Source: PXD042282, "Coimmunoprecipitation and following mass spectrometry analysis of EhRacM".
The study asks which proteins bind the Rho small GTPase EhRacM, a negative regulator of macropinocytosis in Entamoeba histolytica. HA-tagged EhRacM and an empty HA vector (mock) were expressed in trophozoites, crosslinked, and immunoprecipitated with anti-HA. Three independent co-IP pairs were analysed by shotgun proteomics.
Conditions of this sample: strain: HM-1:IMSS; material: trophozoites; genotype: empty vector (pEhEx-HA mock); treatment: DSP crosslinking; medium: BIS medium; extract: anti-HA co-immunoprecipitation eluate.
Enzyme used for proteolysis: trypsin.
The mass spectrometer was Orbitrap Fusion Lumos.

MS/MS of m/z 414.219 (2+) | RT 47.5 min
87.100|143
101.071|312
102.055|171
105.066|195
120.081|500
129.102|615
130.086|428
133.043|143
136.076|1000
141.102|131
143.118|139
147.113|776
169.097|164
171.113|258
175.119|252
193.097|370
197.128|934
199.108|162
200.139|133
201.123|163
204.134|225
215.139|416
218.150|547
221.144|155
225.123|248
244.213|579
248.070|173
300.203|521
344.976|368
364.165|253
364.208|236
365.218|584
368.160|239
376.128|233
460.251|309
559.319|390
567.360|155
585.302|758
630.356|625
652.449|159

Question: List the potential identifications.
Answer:
1) ELGYFAK 98%

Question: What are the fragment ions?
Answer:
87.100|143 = ?
101.071|312 = ?
102.055|171 = a1
105.066|195 = ?
120.081|500 = F immonium
129.102|615 = y1-H2O
130.086|428 = y1-NH3
133.043|143 = ?
136.076|1000 = Y immonium
141.102|131 = ?
143.118|139 = ?
147.113|776 = y1
169.097|164 = ?
171.113|258 = ?
175.119|252 = ?
193.097|370 = ?
197.128|934 = ?
199.108|162 = ?
200.139|133 = y2-H2O
201.123|163 = y2-NH3
204.134|225 = ?
215.139|416 = a2
218.150|547 = y2
221.144|155 = ?
225.123|248 = b2-H2O
244.213|579 = ?
248.070|173 = ?
300.203|521 = ?
344.976|368 = ?
364.165|253 = ?
364.208|236 = ?
365.218|584 = y3
368.160|239 = int(GYF)
376.128|233 = ?
460.251|309 = ?
559.319|390 = ?
567.360|155 = ?
585.302|758 = y5
630.356|625 = ?
652.449|159 = ?

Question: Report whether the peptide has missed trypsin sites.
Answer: Zero.